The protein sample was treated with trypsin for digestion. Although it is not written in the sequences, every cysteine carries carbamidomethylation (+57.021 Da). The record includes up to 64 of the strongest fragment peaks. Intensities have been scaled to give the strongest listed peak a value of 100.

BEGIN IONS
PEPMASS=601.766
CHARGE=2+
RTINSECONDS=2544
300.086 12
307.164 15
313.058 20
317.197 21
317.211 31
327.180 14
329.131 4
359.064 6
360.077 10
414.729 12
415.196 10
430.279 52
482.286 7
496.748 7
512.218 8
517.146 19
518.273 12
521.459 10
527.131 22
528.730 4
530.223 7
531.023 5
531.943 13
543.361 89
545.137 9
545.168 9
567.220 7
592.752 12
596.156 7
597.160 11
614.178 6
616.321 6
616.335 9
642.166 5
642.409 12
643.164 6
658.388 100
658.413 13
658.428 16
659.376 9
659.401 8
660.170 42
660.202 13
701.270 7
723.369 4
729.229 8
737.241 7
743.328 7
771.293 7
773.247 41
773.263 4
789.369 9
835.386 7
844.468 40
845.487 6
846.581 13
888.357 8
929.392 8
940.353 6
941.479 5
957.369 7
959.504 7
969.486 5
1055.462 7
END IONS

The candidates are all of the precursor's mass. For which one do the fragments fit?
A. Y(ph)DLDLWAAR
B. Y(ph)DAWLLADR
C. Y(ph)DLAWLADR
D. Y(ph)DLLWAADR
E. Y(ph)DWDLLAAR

E, sequence Y(ph)DWDLLAAR. How many b and y ions match? 5 for A, 3 for B, 3 for C, 3 for D and 11 for E.

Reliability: secure
Peak assignments:
317.197	y3
430.279	y4
543.361	y5
658.388	y6
844.468	y7
959.504	y8
359.064	b2
545.137	b3
660.170	b4
773.247	b5
957.369	b7
941.479	y8-H2O
527.131	b3-H2O
642.166	b4-H2O
517.146	a3
592.752	p-H2O 2+
415.196	internal WDL
530.223	internal DWDL